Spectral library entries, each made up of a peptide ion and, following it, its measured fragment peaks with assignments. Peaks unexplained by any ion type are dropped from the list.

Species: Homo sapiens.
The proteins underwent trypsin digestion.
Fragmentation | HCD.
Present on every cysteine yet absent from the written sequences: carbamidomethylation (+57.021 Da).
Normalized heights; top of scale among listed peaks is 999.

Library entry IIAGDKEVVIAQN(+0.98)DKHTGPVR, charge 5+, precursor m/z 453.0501
mz=157.134 int=65 = internal IA-CO
mz=175.119 int=94 = y1
mz=185.129 int=64 = internal IA
mz=199.180 int=999 = a2
mz=200.103 int=96 = internal AQ
mz=227.175 int=253 = b2
mz=244.093 int=33 = internal QN(+0.98)
mz=359.156 int=34 = internal N(+0.98)DK
mz=371.240 int=83 = y3
mz=428.263 int=131 = y4
mz=455.247 int=47 = y8++
mz=512.763 int=49 = y9++
mz=529.315 int=133 = y5
mz=568.277 int=71 = y10-NH3++
mz=603.308 int=38 = y11-H2O++
mz=612.310 int=108 = y11++
mz=648.364 int=42 = y6-H2O
mz=666.369 int=193 = y6
mz=794.465 int=71 = y7
mz=826.470 int=35 = b8
mz=909.488 int=55 = y8
mz=925.530 int=45 = b9
mz=1024.518 int=82 = y9
Estimated probability: 99%

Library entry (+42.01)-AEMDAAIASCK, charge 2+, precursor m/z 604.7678
mz=129.103 int=331 = y1-H2O
mz=130.087 int=166 = y1-NH3
mz=133.043 int=183 = C(cam) immonium
mz=147.113 int=299 = y1
mz=258.109 int=152 = internal DAA
mz=307.144 int=742 = y2
mz=374.139 int=353 = b3
mz=394.176 int=945 = y3
mz=447.203 int=184 = y4-H2O
mz=465.213 int=999 = y4
mz=489.165 int=626 = b4
mz=560.203 int=590 = b5
mz=578.297 int=449 = y5
mz=631.240 int=363 = b6
mz=649.335 int=579 = y6
mz=720.371 int=385 = y7
mz=835.399 int=507 = y8
Estimated probability: 99%

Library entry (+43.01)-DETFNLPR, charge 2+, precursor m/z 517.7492
mz=120.081 int=139 = F immonium
mz=131.045 int=288 = a1
mz=159.040 int=437 = b1
mz=175.119 int=343 = y1
mz=221.129 int=181 = internal TF-CO
mz=249.124 int=53 = internal TF
mz=255.145 int=455 = y2-NH3
mz=262.118 int=126 = internal FN
mz=270.072 int=47 = b2-H2O
mz=272.172 int=693 = y2
mz=288.083 int=212 = b2
mz=363.167 int=72 = internal TFN
mz=368.229 int=69 = y3-NH3
mz=371.120 int=258 = b3-H2O
mz=385.256 int=321 = y3
mz=389.130 int=83 = b3
mz=482.272 int=185 = y4-NH3
mz=499.299 int=934 = y4
mz=629.341 int=63 = y5-NH3
mz=646.368 int=999 = y5
mz=747.415 int=764 = y6
mz=858.446 int=126 = y7-H2O
mz=876.458 int=226 = y7
Estimated probability: 99%